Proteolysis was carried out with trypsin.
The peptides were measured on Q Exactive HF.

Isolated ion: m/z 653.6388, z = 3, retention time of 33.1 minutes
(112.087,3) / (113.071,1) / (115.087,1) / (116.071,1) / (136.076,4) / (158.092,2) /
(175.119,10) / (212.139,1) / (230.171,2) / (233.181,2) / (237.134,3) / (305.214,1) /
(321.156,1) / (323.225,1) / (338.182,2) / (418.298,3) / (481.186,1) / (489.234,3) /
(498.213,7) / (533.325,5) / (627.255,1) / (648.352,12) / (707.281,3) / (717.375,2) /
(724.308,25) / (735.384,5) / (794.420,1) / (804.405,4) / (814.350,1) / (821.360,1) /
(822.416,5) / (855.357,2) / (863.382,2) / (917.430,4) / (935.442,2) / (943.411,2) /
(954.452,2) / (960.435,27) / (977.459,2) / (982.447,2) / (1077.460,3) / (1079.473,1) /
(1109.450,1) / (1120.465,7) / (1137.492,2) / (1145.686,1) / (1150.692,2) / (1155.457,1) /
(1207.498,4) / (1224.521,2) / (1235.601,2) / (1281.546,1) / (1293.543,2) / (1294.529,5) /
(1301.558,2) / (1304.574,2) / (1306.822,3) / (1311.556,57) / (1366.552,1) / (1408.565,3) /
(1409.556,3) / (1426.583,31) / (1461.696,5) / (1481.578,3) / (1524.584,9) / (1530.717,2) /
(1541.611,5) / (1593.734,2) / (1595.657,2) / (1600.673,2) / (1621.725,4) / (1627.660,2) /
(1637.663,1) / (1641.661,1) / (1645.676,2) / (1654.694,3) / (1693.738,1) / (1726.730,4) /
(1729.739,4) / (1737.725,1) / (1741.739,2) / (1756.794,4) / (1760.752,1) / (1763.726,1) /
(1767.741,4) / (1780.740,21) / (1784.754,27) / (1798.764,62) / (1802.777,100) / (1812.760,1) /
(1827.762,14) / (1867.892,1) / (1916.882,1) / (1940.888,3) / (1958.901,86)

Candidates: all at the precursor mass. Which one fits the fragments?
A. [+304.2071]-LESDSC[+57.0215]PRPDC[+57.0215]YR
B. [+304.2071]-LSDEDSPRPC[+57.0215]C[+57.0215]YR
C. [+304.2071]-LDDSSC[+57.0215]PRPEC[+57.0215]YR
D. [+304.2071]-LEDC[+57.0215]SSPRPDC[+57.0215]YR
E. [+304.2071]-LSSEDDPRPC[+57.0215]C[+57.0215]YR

Option C, [+304.2071]-LDDSSC[+57.0215]PRPEC[+57.0215]YR.

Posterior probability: 99%
Fragment matches: y1 = 175.119; y2 = 338.182; y3 = 498.213; y4 = 627.255; y5 = 724.308; y7 = 977.459; y7++ = 489.234; y8 = 1137.492; y9 = 1224.521; y10 = 1311.556; y11 = 1426.583; y12 = 1541.611; b1 = 418.298; b2 = 533.325; b3 = 648.352; b4 = 735.384; b5 = 822.416; b6 = 982.447; b8 = 1235.601; b10 = 1461.696; b11 = 1621.725; y1-NH3 = 158.092; y2-NH3 = 321.156; y3-NH3 = 481.186; y5-NH3 = 707.281; y6-NH3 = 863.382; y7-NH3 = 960.435; y8-NH3 = 1120.465; y9-NH3 = 1207.498; y10-H2O = 1293.543; y10-NH3 = 1294.529; y11-H2O = 1408.565; y11-NH3 = 1409.556; y12-NH3 = 1524.584; b4-H2O = 717.375; b5-H2O = 804.405; a5 = 794.420; a6 = 954.452; a11 = 1593.734; parent = 1958.901; immonium R-NH3 = 112.087; immonium Y = 136.076; intact tag = 305.214